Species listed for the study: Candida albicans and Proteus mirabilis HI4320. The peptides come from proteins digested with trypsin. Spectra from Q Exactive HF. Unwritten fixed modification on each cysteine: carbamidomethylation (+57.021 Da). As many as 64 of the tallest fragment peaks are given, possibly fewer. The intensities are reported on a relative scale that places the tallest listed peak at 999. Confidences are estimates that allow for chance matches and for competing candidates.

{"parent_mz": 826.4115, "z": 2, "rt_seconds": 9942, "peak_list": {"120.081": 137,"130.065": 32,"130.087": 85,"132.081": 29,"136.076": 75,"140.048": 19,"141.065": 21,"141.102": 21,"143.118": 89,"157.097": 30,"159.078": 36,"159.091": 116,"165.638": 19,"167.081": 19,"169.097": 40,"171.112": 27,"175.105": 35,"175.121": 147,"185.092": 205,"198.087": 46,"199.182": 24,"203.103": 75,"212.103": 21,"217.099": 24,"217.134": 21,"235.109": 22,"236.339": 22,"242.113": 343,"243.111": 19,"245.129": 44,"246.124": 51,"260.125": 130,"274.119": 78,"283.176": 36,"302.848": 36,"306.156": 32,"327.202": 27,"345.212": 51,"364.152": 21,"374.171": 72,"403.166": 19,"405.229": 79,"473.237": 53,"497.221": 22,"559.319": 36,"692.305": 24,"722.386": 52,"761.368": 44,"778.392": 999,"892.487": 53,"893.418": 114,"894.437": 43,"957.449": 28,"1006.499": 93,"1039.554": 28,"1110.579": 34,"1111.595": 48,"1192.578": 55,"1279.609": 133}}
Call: TTGISWLDPFEVMR 0.99
Theoretical neutral mass: 1650.8076 Da; Error: +0.5 ppm; Backbone bonds with an ion: 10 of 13; Protein match: C4-dicarboxylate transporter (PMI0146, B4EU84); Species: Proteus mirabilis; Neutral mass: 1650.808 Da; Order not shown by the fragments: P9-E11
Peak labels:
120.081 → imm(F)
141.065 → int. TG-H2O
143.118 → int. GI-CO
159.078 → int. TG
159.091 → imm(W)
171.112 → int. GI
175.105 → a2
175.121 → y1
185.092 → b2-H2O
203.103 → b2
217.134 → int. PF-CO
242.113 → b3-H2O
245.129 → int. PF
246.124 → int. SW-CO
260.125 → b3
274.119 → int. SW
306.156 → y2
374.171 → int. PFE
405.229 → y3
473.237 → int. LDPF
761.368 → y6-NH3
778.392 → y6
893.418 → y7
1006.499 → y8
1192.578 → y9
1279.609 → y10
Likely also present: FSEWAAYQNPAVAFGIYGVVER (3+, m/z 825.41): b2 235.109, b3 364.152, y5 559.319, b6 692.305, y6 722.386, y8 892.487, y9 1039.554